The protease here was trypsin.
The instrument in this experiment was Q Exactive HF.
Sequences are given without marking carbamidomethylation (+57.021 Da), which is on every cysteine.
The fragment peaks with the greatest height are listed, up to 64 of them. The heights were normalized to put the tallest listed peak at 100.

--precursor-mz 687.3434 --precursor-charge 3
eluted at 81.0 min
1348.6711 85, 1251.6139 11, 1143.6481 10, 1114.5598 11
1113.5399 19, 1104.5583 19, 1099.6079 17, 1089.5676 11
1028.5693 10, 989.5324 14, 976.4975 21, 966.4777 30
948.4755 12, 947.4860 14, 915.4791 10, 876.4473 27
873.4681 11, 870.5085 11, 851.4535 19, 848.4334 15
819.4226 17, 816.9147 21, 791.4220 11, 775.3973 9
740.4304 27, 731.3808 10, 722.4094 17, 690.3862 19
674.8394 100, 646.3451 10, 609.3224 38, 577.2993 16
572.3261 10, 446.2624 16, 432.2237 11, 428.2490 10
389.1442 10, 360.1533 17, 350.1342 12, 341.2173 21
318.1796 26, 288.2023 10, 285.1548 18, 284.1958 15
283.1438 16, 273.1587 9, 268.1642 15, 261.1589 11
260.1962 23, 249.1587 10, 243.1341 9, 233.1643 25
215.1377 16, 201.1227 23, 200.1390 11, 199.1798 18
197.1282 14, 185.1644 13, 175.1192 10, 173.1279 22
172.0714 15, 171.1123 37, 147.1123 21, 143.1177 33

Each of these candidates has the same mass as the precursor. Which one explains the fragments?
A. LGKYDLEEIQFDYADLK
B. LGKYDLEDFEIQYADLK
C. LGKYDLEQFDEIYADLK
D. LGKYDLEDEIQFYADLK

C

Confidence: 0.99
Peak identities: 143.1177: a2; 147.1123: y1; 171.1123: b2; 260.1962: y2; 350.1342: int. YAD; 428.2490: y4-H2O; 446.2624: y4; 577.2993: b5; 609.3224: y5; 690.3862: b6; 722.4094: y6; 819.4226: b7; 851.4535: y7; 947.4860: b8; 948.4755: y8-H2O; 966.4777: y8; 1113.5399: y9
Likely co-fragmented peptide: IGLIQFCISPPK, 2+, precursor 686.88. Ions: 284.1958: b3; 341.2173: y3; 848.4334: y7; 976.4975: y8